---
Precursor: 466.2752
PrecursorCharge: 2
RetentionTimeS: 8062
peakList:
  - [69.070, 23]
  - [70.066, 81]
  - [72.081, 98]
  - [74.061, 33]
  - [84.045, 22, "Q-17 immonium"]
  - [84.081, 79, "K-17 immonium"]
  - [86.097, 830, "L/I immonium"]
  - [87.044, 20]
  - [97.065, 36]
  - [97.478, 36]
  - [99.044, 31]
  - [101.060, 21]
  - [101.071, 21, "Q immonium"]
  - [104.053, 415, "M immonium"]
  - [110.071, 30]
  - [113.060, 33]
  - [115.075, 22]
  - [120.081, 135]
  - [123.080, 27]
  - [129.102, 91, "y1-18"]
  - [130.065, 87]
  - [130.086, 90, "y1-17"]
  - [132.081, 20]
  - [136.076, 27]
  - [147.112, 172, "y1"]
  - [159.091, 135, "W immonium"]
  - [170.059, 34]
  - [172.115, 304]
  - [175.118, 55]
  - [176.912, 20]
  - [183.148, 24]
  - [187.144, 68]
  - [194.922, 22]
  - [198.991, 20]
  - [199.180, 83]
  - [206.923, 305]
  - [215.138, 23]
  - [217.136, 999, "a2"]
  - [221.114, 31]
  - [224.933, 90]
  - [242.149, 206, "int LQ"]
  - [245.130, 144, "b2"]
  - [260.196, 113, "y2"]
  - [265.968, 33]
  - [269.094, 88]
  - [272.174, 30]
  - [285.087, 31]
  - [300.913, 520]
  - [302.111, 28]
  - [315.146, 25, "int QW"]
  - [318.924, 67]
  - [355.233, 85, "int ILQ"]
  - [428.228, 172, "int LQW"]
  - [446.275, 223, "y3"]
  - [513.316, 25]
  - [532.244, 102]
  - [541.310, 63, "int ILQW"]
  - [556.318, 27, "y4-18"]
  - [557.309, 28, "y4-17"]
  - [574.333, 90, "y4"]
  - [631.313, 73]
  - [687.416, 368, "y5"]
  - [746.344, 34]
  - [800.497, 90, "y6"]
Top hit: MILQWLK 0.99
Modifications: none
Molecular formula: C45H74N10O9S
Intensity explained: 61%
Protein: Broad-specificity phosphatase YOR283W (YOR283W, Q12040)
Residues: 172-178
Species: Saccharomyces cerevisiae
Precursor neutral mass: 930.536 Da
Stretches of unproven order: none

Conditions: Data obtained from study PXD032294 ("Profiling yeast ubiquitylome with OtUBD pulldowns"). Species of origin: Saccharomyces cerevisiae. The sample: material: whole cell lysate, affinity pulldown eluate; medium: YPD; time: mid-exponential phase. Enzyme: trypsin. MS/MS acquired on Q Exactive.